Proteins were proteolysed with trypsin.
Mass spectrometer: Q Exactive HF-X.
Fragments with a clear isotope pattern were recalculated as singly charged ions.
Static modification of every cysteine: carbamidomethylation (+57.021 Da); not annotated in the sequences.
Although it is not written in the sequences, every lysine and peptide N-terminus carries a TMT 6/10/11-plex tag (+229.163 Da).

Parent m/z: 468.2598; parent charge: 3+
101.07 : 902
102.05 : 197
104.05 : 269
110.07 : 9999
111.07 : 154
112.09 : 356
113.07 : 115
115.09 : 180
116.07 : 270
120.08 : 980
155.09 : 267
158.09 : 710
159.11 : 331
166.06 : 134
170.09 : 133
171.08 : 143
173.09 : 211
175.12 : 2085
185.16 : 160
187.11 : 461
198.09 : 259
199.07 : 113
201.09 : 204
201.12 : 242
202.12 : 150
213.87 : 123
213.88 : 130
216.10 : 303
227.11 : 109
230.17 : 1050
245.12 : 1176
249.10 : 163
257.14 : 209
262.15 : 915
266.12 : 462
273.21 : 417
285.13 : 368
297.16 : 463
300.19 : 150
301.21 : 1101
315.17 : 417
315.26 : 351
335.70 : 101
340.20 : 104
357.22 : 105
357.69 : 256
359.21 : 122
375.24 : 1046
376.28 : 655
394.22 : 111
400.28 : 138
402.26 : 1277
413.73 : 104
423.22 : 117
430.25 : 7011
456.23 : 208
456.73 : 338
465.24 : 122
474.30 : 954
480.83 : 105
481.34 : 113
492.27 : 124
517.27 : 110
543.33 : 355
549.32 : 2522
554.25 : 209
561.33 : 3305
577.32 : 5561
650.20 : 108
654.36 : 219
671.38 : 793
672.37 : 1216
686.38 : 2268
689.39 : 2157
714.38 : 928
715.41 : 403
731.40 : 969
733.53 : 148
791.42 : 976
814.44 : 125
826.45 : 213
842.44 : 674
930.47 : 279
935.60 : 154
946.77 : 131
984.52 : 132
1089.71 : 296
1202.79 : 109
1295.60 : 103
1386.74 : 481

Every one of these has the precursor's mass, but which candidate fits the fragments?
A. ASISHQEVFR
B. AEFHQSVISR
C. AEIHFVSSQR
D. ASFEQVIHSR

It is B, AEFHQSVISR. b and y ions matched to peaks: 2 for A, 15 for B, 4 for C and 3 for D.

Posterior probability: 0.99
What each peak is: 101.07 imm. Q | 102.05 imm. E | 110.07 imm. H | 112.09 imm. R-NH3 | 120.08 imm. F | 158.09 y1-NH3 | 159.11 int SV-CO | 175.12 y1 | 187.11 int SV | 198.09 int QS-H2O | 201.12 int IS | 216.10 int QS | 230.17 cleaved tag | 245.12 y2-NH3 | 257.14 int FH-CO | 262.15 y2 | 266.12 int HQ | 273.21 a1 | 285.13 int FH | 297.16 int QSV-H2O | 300.19 int SVI | 301.21 b1 | 315.17 int QSV | 357.22 y3-H2O | 357.69 b4++ | 375.24 y3 | 402.26 a2 | 413.73 y7++ | 430.25 b2 | 456.23 b6-H2O++ | 465.24 b6++ | 474.30 y4 | 543.33 y5-H2O | 549.32 a3 | 561.33 y5 | 577.32 b3 | 671.38 y6-H2O | 672.37 y6-NH3 | 686.38 a4 | 689.39 y6 | 714.38 b4 | 814.44 a5 | 826.45 y7 | 842.44 b5